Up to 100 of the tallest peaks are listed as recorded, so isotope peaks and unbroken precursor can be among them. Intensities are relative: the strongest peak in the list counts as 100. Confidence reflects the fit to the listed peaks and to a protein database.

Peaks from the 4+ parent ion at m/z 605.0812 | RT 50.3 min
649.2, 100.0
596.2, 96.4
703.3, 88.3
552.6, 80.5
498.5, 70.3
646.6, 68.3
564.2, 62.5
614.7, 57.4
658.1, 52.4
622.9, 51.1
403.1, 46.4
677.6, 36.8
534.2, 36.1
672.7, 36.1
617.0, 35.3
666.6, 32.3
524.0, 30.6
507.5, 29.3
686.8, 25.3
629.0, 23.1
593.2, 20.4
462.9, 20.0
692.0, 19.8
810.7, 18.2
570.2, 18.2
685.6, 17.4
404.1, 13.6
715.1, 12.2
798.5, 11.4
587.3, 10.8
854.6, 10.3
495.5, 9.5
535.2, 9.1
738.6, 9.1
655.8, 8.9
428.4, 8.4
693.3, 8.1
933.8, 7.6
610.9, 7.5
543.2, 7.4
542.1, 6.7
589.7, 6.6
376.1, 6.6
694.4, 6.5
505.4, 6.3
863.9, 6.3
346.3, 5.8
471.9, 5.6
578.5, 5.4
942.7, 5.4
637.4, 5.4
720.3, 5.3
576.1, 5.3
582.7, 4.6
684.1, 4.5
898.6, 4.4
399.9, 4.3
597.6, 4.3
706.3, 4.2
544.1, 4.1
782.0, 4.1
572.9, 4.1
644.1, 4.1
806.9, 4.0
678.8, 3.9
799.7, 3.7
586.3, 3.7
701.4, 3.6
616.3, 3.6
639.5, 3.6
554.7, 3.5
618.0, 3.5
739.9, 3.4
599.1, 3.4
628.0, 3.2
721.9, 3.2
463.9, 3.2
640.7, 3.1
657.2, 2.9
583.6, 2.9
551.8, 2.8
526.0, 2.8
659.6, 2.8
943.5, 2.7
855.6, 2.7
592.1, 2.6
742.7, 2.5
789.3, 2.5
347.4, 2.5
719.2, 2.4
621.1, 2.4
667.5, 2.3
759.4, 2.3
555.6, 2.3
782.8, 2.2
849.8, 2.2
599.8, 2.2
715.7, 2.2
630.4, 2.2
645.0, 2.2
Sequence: (tmt)-LVSGVLGSALTSGGPSLSAMGNGR
Certainty: 99%
Formula: C99[13C]4H178N29[15N]O34S; Monoisotopic mass: 2416.2947 Da; Mass error: +0.4 ppm; Intensity explained: 44%; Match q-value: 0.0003; Measured neutral mass: 2416.296 Da
Marked peaks: 403.1 is y4, 534.2 is y5, 692.0 is y7, 495.5 is y10++, 552.6 is y12++, 596.2 is y13++, 646.6 is y14++, 703.3 is y15++, 738.6 is y16++, 810.7 is y18++, 586.3 is b4, 685.6 is b5, 798.5 is b6, 428.4 is b7++, 658.1 is b12++, 686.8 is b13++, 715.1 is b14++, 677.6 is b13-H2O++, 854.6 is b17-H2O++, 404.1 is y4 13C, 535.2 is y5 13C

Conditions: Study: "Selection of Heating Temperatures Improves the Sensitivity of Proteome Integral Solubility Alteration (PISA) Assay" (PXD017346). Sample from Homo sapiens. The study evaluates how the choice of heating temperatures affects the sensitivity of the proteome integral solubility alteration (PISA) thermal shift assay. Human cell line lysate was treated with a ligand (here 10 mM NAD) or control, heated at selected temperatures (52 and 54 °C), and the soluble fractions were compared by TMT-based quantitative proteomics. The digest was prepared with trypsin. Data were collected with CID fragmentation on Orbitrap Fusion. Fragment m/z values are accurate only to about 0.5.